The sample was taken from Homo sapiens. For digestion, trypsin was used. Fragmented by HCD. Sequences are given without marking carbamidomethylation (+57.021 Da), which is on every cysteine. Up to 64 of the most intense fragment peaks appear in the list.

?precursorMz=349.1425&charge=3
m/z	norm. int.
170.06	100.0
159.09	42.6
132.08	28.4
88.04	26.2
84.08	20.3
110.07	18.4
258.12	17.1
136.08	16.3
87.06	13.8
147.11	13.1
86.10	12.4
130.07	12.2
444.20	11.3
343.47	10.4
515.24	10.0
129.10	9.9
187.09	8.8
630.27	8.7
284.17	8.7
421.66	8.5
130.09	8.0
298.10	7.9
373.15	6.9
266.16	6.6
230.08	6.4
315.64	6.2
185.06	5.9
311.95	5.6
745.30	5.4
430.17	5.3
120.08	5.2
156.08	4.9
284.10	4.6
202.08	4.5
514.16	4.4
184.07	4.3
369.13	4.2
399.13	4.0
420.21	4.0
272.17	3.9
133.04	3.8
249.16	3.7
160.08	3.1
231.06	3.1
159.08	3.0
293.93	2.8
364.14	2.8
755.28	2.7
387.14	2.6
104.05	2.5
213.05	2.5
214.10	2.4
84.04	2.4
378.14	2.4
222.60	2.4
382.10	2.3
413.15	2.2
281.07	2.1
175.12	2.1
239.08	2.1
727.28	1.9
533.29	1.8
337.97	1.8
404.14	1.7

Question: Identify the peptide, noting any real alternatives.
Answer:
1) WNDDACHK: almost certain, 99%

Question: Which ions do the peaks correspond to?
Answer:
- y1, 147.11
- y2, 284.17
- y3, 444.20
- y3(2+), 222.60
- y4, 515.24
- y4(2+), 258.12
- y5, 630.27
- y5(2+), 315.64
- y6, 745.30
- y6(2+), 373.15
- y7(2+), 430.17
- y1-H2O, 129.10
- y1-NH3, 130.09
- y2-H2O, 266.16
- y6-H2O, 727.28
- y6-H2O(2+), 364.14
- y7-NH3(2+), 421.66
- b2-NH3, 284.10
- b3-NH3, 399.13
- b4-NH3, 514.16
- precursor-NH3(3+), 343.47
- int. ACH, 369.13
- imm(K-NH3), 84.08
- imm(N), 87.06
- imm(D), 88.04
- imm(H), 110.07
- imm(C(cam)), 133.04
- imm(W), 159.09

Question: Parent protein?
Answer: L-selectin (SELL, P14151), residues 142 to 149.

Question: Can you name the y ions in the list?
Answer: y1, y2, y3, y4, y5, y6 and y7.

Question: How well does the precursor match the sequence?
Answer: The theoretical value, m/z 349.1434, yields a relative error of -2.5 ppm.

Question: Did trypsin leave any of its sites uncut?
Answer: No.